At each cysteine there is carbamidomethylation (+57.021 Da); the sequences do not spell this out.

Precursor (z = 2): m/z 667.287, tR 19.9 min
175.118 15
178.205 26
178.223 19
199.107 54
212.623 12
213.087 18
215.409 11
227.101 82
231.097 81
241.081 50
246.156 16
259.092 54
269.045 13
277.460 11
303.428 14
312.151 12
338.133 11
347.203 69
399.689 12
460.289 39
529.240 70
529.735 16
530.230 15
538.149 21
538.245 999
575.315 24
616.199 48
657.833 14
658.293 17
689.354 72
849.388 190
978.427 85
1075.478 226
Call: EEPECNDITAR (0.99)
Molecular formula: C52H84N16O23S; Calculated mass: 1332.5616 Da; Matched intensity: 91%; Bond coverage: 9 of 10; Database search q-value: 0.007
Marked peaks:
| m/z | ion |
|---|---|
| 175.12 | y1+ |
| 199.11 | int. EP-CO |
| 227.10 | int. EP |
| 231.10 | a2+ |
| 241.08 | b2-H2O+ |
| 246.16 | y2+ |
| 259.09 | b2+ |
| 338.13 | b3-H2O+ |
| 347.20 | y3+ |
| 460.29 | y4+ |
| 529.24 | y9-H2O++ |
| 529.74 | y9-NH3++ |
| 538.25 | y9++ |
| 575.32 | y5+ |
| 616.20 | int. PECND |
| 689.35 | y6+ |
| 849.39 | y7+ |
| 978.43 | y8+ |
| 1075.48 | y9+ |

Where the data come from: Sample conditions: run type: standard; material: synthetic tryptic peptide pool. Acquisition: HCD on Orbitrap Fusion ETD. No biological sample was used; the peptides were synthesised.